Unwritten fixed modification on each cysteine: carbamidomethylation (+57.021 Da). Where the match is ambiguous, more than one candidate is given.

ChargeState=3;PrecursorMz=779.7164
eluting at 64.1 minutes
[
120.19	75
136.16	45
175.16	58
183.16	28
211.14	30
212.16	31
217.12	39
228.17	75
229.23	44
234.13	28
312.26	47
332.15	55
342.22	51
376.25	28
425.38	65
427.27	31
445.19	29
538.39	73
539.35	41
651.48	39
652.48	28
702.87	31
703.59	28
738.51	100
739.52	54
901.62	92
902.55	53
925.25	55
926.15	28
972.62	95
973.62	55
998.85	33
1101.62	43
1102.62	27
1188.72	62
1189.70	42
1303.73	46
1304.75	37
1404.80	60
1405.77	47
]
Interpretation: INNFSEDITDSEAYSILLHR (99%)
Modified residues: none
Explained intensity: 77%
Cleavages seen: 15 of 19
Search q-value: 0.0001
Fragment ions:
120.19  Imm-F
136.16  Imm-Y
175.16  y1
211.14  b2-NH3
228.17  b2
312.26  y2
342.22  b3
425.38  y3
538.39  y4
651.48  y5
702.87  y12++
738.51  y6
739.52  y6 M+1
901.62  y7
902.55  y7 M+1
925.25  y16++
972.62  y8
973.62  y8 M+1
998.85  y17++
1101.62  y9
1102.62  y9 M+1
1188.72  y10
1189.70  y10 M+1
1303.73  y11
1304.75  y11 M+1
1404.80  y12
1405.77  y12 M+1

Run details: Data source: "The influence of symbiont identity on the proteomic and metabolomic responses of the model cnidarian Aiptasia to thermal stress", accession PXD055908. Taxon: Exaiptasia diaphana. Sample conditions: material: host tissue fraction (symbionts removed). Cleavage enzyme: trypsin. The spectra come from Orbitrap Fusion Lumos, and fragmentation was by HCD. Fragments were measured at unit resolution, so match them within 0.5 m/z.